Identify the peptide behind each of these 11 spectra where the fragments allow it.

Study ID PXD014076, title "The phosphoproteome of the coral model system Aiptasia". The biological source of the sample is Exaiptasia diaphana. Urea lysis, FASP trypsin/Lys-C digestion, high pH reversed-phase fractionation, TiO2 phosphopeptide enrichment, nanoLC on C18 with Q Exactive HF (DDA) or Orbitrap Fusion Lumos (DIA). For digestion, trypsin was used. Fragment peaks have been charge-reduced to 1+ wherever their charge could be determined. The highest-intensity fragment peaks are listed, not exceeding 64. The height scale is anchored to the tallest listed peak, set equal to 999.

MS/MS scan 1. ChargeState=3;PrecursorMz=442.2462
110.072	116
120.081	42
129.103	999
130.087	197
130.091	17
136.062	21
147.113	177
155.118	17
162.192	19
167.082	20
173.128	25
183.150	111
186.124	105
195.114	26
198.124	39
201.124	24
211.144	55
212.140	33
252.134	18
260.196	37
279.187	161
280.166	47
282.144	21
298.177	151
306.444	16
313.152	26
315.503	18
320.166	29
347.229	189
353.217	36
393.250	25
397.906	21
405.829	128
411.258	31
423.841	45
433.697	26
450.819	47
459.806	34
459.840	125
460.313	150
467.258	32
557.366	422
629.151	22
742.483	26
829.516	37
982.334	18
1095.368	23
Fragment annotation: 147.113 y1; 260.196 y2; 347.229 y3; 460.313 y4; 557.366 y5; 279.187 y5++; 742.483 y7; 829.516 y8; 129.103 y1-H2O; 130.087 y1-NH3; 212.140 b2-H2O; 280.166 internal PLS-H2O; 298.177 internal PLS; 411.258 internal PLSL
Suggested sequence: KTS(ph)VSGKPLSLK
Conf.: 65%
Competing matches: KT(ph)SVSGKPLSLK (confidence 30%)

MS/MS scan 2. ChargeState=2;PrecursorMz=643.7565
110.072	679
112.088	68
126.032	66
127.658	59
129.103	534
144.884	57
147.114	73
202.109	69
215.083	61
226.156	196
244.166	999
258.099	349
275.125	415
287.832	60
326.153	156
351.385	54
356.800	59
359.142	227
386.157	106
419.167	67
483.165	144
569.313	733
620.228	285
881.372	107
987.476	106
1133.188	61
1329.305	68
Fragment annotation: 147.114 y1; 244.166 y2; 569.313 y5; 275.125 b2; 129.103 y1-H2O; 226.156 y2-H2O; 386.157 b3-H2O; 620.228 b5-H3PO4; 359.142 b6-H3PO4++; 326.153 internal PPM; 110.072 imm H
Suggested sequence: HHEM(ox)S(ph)PPMPK
Conf.: 99%
Modified residues: oxidation on M4 and phosphorylation on S5 | Error: -0.0 ppm

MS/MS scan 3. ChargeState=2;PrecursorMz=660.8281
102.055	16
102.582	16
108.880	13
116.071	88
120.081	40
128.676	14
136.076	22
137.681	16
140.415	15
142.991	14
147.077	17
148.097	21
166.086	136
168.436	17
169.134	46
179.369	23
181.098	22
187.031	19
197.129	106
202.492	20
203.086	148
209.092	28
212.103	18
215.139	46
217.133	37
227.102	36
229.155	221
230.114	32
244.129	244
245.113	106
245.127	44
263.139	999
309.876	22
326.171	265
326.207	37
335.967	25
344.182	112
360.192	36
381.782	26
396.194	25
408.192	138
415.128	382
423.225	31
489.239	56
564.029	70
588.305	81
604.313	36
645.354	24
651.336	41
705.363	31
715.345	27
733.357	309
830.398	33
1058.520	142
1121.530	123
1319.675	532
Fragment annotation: none made
Suggested sequence: no confident match

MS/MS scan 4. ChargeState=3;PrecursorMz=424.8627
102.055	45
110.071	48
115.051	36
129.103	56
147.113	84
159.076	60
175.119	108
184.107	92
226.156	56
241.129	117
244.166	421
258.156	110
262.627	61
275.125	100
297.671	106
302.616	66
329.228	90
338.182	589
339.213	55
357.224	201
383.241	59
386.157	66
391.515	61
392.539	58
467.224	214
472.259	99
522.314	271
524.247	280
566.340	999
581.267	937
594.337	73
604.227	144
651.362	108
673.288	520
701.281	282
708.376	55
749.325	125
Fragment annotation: none made
Suggested sequence: unidentified

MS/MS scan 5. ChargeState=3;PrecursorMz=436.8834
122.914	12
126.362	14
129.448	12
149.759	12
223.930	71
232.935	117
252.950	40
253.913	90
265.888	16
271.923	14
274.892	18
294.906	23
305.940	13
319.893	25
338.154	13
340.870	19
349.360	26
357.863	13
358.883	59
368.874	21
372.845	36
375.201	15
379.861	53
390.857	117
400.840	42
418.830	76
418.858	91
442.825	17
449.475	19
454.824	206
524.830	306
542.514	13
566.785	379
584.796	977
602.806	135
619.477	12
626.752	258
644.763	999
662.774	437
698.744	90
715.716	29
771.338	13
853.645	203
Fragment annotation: none made
Suggested sequence: unidentified

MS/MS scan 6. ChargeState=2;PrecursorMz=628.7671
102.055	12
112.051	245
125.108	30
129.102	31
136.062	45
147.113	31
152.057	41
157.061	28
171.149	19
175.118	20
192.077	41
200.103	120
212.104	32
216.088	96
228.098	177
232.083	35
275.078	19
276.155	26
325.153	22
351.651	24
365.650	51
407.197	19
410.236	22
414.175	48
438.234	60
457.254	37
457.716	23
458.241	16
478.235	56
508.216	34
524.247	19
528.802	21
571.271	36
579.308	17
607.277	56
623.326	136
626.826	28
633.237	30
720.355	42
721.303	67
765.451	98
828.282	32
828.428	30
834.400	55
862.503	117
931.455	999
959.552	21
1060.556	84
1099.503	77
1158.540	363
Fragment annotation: 147.113 y1; 276.155 y2; 407.197 y3; 478.235 y4; 607.277 y5; 720.355 y6; 834.400 y7; 931.455 y8; 129.102 y1-H2O; 457.716 y8-NH3++; 157.061 b2-H3PO4; 228.098 b3-H3PO4; 325.153 b4-H3PO4; 633.237 b6-NH3; 212.104 internal PN; 102.055 imm E
Suggested sequence: S(ph)SAPNLEAMEK
Conf.: 50%
Competing matches: SS(ph)APNLEAMEK (confidence 45%)
Taxon: Exaiptasia diaphana

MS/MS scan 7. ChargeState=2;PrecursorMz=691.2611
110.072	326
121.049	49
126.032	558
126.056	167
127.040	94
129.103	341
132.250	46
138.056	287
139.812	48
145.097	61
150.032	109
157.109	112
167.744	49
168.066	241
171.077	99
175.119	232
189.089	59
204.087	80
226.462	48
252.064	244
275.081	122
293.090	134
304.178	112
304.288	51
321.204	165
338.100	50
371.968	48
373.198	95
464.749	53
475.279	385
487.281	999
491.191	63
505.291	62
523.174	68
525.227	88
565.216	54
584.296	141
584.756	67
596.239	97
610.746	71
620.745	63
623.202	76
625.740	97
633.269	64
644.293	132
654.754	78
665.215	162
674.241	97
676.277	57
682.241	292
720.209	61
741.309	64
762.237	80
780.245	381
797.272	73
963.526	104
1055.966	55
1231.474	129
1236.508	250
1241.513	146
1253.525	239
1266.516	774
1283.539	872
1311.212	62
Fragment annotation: 175.119 y1; 682.241 b5; 797.272 b6; 157.109 y1-H2O; 487.281 y4-H3PO4; 665.215 b5-NH3; 780.245 b6-NH3
Suggested sequence: KES(ph)QEDSRS(ph)R
Conf.: 20%
Competing matches: KES(ph)QEDS(ph)RSR (confidence 15%)

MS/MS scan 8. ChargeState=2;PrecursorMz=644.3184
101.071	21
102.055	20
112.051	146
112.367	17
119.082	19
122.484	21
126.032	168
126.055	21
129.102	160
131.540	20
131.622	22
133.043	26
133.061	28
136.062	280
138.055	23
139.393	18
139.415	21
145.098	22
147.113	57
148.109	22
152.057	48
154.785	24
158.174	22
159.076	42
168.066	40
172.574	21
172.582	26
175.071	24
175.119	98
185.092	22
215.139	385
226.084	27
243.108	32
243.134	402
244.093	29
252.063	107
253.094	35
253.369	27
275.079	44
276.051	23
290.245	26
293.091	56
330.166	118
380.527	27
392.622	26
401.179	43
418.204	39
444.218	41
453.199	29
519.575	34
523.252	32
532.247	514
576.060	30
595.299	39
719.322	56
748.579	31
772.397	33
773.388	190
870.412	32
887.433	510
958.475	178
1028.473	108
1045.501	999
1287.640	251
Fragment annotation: 175.119 y1; 418.204 y3; 532.247 y4; 773.388 y6; 887.433 y7; 444.218 y7++; 958.475 y8; 1045.501 y9; 523.252 y9++; 243.134 b2; 330.166 b3; 401.179 y3-NH3; 870.412 y7-NH3; 1028.473 y9-NH3; 215.139 a2; 159.076 internal SA; 226.084 internal NE-H2O; 243.108 internal NQ; 244.093 internal NE; 101.071 imm Q; 102.055 imm E
Suggested sequence: LESANQINNER
Conf.: 98%
Modified residues: none | Error: +0.6 ppm | Taxon: Exaiptasia diaphana

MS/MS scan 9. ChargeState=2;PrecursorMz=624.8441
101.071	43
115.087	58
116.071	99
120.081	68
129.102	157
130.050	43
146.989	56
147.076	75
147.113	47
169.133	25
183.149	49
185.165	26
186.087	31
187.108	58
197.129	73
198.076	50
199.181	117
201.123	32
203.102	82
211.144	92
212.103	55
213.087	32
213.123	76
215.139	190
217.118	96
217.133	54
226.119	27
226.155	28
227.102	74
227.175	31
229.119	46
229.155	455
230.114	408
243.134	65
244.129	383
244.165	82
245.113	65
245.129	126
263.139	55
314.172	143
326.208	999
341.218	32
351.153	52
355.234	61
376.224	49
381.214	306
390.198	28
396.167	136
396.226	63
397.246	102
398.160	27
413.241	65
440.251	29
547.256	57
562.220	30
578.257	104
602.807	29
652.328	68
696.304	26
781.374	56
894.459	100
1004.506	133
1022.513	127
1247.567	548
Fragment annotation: 147.113 y1; 390.198 y4; 652.328 y6; 781.374 y7; 894.459 y8; 1022.513 y9; 227.175 b2; 355.234 b3; 129.102 y1-H2O; 187.108 y2-NH3; 1004.506 y9-H2O; 199.181 a2; 101.071 imm Q
Suggested sequence: LIQLEYVGEGK
Conf.: 85%
Modified residues: none | Error: -2.0 ppm | Taxon: Exaiptasia diaphana

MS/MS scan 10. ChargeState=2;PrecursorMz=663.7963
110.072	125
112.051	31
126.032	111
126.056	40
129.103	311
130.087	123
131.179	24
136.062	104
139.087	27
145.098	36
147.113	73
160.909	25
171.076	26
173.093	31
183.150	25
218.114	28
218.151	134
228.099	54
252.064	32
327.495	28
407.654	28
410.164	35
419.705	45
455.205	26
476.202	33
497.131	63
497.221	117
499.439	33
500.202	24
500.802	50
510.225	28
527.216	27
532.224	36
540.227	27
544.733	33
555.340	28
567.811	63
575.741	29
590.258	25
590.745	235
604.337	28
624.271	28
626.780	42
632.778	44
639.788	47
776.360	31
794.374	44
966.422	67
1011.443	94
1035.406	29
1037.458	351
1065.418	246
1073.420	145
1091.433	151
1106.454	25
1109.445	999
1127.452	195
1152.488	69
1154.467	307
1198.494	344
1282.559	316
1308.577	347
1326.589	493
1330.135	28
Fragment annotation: none made
Suggested sequence: unidentified

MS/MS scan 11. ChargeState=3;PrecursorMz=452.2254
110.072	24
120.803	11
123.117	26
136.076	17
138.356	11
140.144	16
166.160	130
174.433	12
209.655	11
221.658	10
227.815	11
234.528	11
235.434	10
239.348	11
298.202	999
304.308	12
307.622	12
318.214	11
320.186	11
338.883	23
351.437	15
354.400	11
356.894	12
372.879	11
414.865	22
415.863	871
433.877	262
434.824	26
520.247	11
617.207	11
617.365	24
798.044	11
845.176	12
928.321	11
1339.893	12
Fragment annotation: none made
Suggested sequence: unidentified